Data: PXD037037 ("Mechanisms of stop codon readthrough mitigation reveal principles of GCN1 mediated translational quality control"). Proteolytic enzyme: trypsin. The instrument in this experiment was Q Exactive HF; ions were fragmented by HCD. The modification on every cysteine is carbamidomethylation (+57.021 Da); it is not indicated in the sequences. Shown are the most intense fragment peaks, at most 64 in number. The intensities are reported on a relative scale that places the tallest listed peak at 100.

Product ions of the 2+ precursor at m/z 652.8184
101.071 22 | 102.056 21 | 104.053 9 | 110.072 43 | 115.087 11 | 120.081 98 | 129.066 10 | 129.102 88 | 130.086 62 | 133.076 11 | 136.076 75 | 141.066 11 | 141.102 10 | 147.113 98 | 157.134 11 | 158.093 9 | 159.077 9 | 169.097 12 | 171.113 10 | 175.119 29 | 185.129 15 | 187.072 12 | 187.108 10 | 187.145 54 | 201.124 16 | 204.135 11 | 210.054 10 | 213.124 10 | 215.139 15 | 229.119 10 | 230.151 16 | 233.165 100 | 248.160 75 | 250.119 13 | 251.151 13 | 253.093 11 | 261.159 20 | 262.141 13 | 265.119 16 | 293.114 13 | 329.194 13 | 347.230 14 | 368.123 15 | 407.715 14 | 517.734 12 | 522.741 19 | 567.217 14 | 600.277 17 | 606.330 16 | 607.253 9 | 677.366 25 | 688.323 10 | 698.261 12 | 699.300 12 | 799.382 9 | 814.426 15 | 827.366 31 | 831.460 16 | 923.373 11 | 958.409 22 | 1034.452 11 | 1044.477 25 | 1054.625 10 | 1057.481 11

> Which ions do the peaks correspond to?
{"int AG-CO": 101.071, "immonium M": 104.053, "immonium H": 110.072, "immonium F": 120.081, "int AG": 129.066, "y(1)-H2O+": 129.102, "y(1)-NH3+": 130.086, "y(1)+": 147.113, "int VT": 201.124, "int ID": 229.119, "y(2)-H2O+": 230.151, "a(2)+": 233.165, "y(2)+": 248.160, "int DH": 253.093, "b(2)+": 261.159, "y(3)+": 347.230, "int DDH": 368.123, "y(8)++": 407.715, "y(10)++": 522.741, "y(6)+": 606.330, "y(7)+": 677.366, "b(6)+": 699.300, "y(8)+": 814.426, "b(8)+": 827.366, "b(9)+": 958.409, "y(10)+": 1044.477, "b(10)+": 1057.481}

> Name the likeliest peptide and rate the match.
FIDDHAGAMVTK, probability 99%

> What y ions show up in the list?
y1, y2, y3, y6, y7, y8 and y10.

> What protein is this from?
Innexin-3 (inx-3, Q19746, Caenorhabditis elegans), residues 350 to 361.